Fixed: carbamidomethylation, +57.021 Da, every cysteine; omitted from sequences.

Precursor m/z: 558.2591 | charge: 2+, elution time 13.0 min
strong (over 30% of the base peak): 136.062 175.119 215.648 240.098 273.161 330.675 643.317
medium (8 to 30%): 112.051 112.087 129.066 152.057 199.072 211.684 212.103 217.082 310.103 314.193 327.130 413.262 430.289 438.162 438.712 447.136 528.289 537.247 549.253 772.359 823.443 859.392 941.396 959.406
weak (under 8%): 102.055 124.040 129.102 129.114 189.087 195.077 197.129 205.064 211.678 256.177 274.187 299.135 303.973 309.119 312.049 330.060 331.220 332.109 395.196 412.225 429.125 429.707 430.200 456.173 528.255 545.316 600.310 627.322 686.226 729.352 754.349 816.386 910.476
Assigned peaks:
175.119,y(1)
331.220,y(2)
430.289,y(3)
545.316,y(4)
273.161,y(4)++
330.675,y(5)++
395.196,y(6)++
438.712,y(7)++
240.098,b(2)
327.130,b(3)
456.173,b(4)
686.226,b(6)
941.396,b(8)
314.193,y(2)-NH3
413.262,y(3)-NH3
528.289,y(4)-NH3
643.317,y(5)-NH3
772.359,y(6)-NH3
859.392,y(7)-NH3
429.707,y(7)-H2O++
430.200,y(7)-NH3++
309.119,b(3)-H2O
310.103,b(3)-NH3
438.162,b(4)-H2O
212.103,a(2)
299.135,a(3)
549.253,parent-H2O++
189.087,SE-CO internal
199.072,SE-H2O internal
217.082,SE internal
256.177,VR internal
332.109,SED internal
447.136,SEDD internal
102.055,immonium E
112.087,immonium R-NH3
129.114,immonium R
Shortlist: {"[Gln->pyro-Glu]-QQSEDDVRR": "99%"}
PTMs: cyclisation to pyroglutamate on the N-terminus
Calculated monoisotopic mass: 1114.5003 Da
Precursor error: +3.0 ppm
Cleavages seen: 7 of 8
Species: Mus musculus

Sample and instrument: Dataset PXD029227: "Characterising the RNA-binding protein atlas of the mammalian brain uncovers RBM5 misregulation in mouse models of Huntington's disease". Sample from Mus musculus. The sample: material: brain hemisphere dissociated cells; genotype: wild type (R6/2 littermate); treatment: UV cross-linked (254 nm); extract: oligo(dT) pull-down of RNA-bound peptides; method: Q Exactive HF, C18 nanoLC, DDA. Peptides were generated by digestion with trypsin. Fragment ions were generated by HCD.